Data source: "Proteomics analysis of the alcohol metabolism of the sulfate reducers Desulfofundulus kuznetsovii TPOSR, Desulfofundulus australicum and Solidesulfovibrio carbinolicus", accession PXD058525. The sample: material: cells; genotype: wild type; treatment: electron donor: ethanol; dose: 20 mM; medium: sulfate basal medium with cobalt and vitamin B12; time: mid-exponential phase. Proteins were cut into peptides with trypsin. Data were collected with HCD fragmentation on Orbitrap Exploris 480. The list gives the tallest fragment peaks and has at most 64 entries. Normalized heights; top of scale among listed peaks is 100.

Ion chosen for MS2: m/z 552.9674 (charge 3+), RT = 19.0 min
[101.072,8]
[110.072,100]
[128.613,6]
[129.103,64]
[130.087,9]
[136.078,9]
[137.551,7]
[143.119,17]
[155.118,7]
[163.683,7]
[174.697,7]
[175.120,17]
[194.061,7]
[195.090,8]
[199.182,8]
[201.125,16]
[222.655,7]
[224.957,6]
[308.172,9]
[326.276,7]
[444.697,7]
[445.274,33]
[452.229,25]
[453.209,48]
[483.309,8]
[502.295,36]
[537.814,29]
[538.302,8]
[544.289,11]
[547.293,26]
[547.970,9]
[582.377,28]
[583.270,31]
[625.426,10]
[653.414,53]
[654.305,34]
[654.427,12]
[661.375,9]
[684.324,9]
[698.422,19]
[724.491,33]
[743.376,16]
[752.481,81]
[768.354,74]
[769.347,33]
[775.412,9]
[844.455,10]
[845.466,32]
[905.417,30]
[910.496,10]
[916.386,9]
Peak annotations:
- H immonium, 110.072
- b_8, 752.481
- y_7, 768.354
- b_7, 653.414
- y_8(2+), 453.209
- b_10(2+), 502.295
- y_6, 654.305
- a_8, 724.491
- b_9(2+), 445.274
- y_5, 583.270
- y_8, 905.417
- b_11(2+), 537.814
- b_6, 582.377
- p-NH3(3+), 547.293
- y_4, 452.229
- y_1, 175.120
- Y immonium, 136.078
- int AVH, 308.172
- b_5, 483.309
- y_8-NH3(2+), 444.697
Candidates:
#1 RGVGLVAVHNAMGYGR | very high
Modifications: none | Theoretical neutral mass: 1655.8678 Da | Mass error: +7.6 ppm | Bond coverage: 9 of 15 | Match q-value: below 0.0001 | From protein: Carbon monoxide dehydrogenase (C3Y92_15900, A0A4P6HQE2) | Measured neutral mass: 1655.880 Da